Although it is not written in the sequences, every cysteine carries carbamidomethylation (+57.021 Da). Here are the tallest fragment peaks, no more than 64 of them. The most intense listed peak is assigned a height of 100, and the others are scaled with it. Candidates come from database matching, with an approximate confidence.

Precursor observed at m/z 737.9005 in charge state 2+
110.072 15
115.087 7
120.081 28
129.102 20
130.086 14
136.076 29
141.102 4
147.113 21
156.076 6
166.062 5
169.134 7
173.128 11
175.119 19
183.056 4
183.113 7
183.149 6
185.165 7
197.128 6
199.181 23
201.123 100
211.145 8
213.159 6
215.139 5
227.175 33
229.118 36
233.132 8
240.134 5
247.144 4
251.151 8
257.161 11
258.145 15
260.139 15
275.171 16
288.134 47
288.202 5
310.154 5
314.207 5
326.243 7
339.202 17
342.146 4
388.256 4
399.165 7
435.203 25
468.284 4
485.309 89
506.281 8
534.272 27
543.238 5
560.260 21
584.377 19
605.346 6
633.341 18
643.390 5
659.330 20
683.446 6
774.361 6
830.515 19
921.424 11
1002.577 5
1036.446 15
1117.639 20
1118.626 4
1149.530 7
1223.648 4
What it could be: {"DLEPW(+3.99)FVVPLQK": "highly likely"}
Share of listed intensity explained: 63%
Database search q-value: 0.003
Measured neutral mass: 1473.786 Da
Peak annotations: 147.11 y1; 275.17 y2; 388.26 y3; 485.31 y4; 584.38 y5; 683.45 y6; 830.52 y7; 1117.64 y9; 229.12 b2; 129.10 y1-H2O; 130.09 y1-NH3; 257.16 y2-H2O; 258.15 y2-NH3; 468.28 y4-NH3; 201.12 a2; 169.13 internal VP-CO; 183.15 internal PL-CO; 197.13 internal VP; 211.15 internal PL; 247.14 internal FV; 260.14 internal PW(+3.99)-CO; 288.13 internal PW(+3.99); 339.20 internal PLQ; 435.20 internal PW(+3.99)F; 534.27 internal PW(+3.99)FV; 633.34 internal PW(+3.99)FVV; 120.08 immonium F

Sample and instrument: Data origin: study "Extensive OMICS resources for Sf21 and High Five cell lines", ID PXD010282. The study's record names Spodoptera frugiperda and Trichoplusia ni. Experimental condition: strain: Sf21; material: cells; extract: tryptic peptides, high pH reversed-phase prefractionated; method: MaxQuant Andromeda peak list, HCD FTMS. Protease for the digest: trypsin. Charge deconvolution was applied to those fragments whose charge was readable.